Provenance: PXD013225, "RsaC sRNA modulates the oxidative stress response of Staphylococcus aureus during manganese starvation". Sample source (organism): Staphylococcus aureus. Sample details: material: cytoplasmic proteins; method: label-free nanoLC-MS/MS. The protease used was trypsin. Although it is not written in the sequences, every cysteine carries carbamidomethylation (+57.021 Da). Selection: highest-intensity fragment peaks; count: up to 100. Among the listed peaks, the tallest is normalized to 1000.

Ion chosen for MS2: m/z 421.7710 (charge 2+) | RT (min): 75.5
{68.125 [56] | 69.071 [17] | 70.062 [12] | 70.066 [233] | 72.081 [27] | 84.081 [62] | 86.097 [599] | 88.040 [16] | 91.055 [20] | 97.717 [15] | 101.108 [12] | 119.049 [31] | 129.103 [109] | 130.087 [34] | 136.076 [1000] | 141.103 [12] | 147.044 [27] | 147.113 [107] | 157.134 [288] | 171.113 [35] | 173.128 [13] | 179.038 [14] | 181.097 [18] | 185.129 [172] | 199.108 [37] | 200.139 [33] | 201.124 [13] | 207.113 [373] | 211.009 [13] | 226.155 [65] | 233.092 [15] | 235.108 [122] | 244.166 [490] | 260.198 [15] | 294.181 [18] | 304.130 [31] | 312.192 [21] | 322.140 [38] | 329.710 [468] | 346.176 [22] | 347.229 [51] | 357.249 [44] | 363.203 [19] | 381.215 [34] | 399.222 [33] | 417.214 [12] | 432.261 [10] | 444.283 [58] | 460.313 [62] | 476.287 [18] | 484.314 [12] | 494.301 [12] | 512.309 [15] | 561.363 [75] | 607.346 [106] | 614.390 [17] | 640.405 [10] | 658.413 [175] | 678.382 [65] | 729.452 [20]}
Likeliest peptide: IAPTLSLK
Confidence in the match: very high, 99%
Chemical formula: C39H71N9O11; Calculated monoisotopic mass: 841.5273 Da; Precursor error: +0.2 ppm; Backbone bonds with an ion: 7 of 7; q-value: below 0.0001; Neutral mass: 841.527 Da; Order not fixed by the main ion series: none
Marked peaks: 147.11 [y1 +K]; 260.20 [y2 +L]; 347.23 [y3 +S]; 460.31 [y4 +L]; 561.36 [y5 +T]; 658.41 [y6 +P]; 329.71 [y6++]; 729.45 [y7 +A]; 185.13 [b2 +IA]; 129.10 [y1-H2O]; 130.09 [y1-NH3]; 640.41 [y6-H2O]; 157.13 [a2]; 171.11 [int PT-CO]; 173.13 [int LS-CO]; 181.10 [int PT-H2O]; 199.11 [int PT]; 201.12 [int LS]; 294.18 [int PTL-H2O]; 312.19 [int PTL]; 399.22 [int PTLS]; 512.31 [int PTLSL]; 70.07 [imm. P]; 84.08 [imm. K-NH3]; 86.10 [imm. L/I]; 101.11 [imm. K]
Another precursor seems to contribute: YAYSLPK [z=2] - 235.11 [b2]; 244.17 [y2]; 357.25 [y3]; 444.28 [y4]; 607.35 [y5]; 678.38 [y6]